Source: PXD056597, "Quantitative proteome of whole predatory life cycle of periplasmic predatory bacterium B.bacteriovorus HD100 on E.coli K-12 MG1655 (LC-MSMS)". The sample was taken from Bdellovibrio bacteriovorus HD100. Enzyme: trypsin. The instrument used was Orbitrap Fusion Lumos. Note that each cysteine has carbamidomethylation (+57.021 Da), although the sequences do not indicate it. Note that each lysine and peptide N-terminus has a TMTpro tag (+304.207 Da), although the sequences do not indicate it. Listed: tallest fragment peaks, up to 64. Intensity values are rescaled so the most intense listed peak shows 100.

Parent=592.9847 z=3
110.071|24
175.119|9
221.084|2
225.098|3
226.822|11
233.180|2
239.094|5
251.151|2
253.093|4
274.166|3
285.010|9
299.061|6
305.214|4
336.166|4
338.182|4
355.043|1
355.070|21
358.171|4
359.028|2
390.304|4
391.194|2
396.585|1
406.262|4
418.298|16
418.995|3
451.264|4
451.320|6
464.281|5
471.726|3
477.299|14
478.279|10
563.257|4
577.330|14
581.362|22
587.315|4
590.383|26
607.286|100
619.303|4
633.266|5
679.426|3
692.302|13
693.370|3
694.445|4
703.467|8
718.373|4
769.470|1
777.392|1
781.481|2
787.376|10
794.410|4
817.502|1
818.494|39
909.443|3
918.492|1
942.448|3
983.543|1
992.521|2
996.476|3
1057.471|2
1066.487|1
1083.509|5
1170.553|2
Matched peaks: 175.119 y1, 338.182 y2, 451.264 y3, 693.370 y5, 794.410 y6, 909.443 y7, 996.476 y8, 1083.509 y9, 418.298 b1, 581.362 b2, 694.445 b3, 781.481 b4, 983.543 b6, 777.392 y6-17, 1066.487 y9-17, 390.304 a1, 587.315 parent-17(3+), 305.214 whole tag
Ranked matches: {"IYISSDTNQIYR": 0.99}
Modified residues: only the fixed ones
Monoisotopic mass: 1775.9379 Da
Error: -3.1 ppm
Bond coverage: 10 of 11
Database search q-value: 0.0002
Protein: Cell wall surface anchor family protein (Bd3182, Q6MIH5)
Observed mass: 1775.932 Da
Looks chimeric with: HKVVDLGPTVVLDSER (4+), giving 391.194 y3, 619.303 y5, 718.373 y6, 918.492 y8